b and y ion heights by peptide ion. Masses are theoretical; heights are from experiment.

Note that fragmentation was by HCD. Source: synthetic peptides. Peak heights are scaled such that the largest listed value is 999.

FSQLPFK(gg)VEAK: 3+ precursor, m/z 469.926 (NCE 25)
147.11	100	y1
218.15	290	y2
223.63	20	y4++
235.11	180	b2
344.70	100	y5++
347.19	120	y3
363.17	270	b3
418.24	50	y6++
446.26	420	y4
466.76	999	y7++
476.25	260	b4
523.31	250	y8++
573.30	110	b5
587.33	80	y9++
630.85	270	y10++
688.40	310	y5
720.37	40	b6
835.47	160	y6
932.52	639	y7
962.51	20	b7
1045.60	80	y8

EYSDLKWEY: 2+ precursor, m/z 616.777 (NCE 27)
182.08	999	y1
293.11	599	b2
311.12	60	y2
380.15	20	b3
461.72	20	b7++
470.72	40	y7++
495.17	40	b4
497.20	120	y3
552.26	30	y8++
608.26	40	b5
625.30	599	y4
736.35	30	b6
738.38	360	y5
853.41	240	y6
922.43	190	b7
940.44	779	y7
1051.47	190	b8
1103.50	40	y8

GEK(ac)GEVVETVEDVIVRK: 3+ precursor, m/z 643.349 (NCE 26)
147.11	20	y1
187.07	100	b2
303.21	30	y2
307.72	30	y5++
357.18	210	b3
402.28	30	y3
414.20	20	b4
429.76	30	y7++
479.29	20	y8++
515.37	40	y4
529.81	40	y9++
543.24	20	b5
594.34	60	y10++
614.43	40	y5
642.31	30	b6
643.87	210	y11++
693.40	160	y12++
729.46	60	y6
741.38	20	b7
757.92	130	y13++
786.44	999	y14++
858.50	140	y7
870.42	20	b8
871.49	450	y15++
957.57	50	y8
1058.62	60	y9
1187.66	60	y10
1286.73	20	y11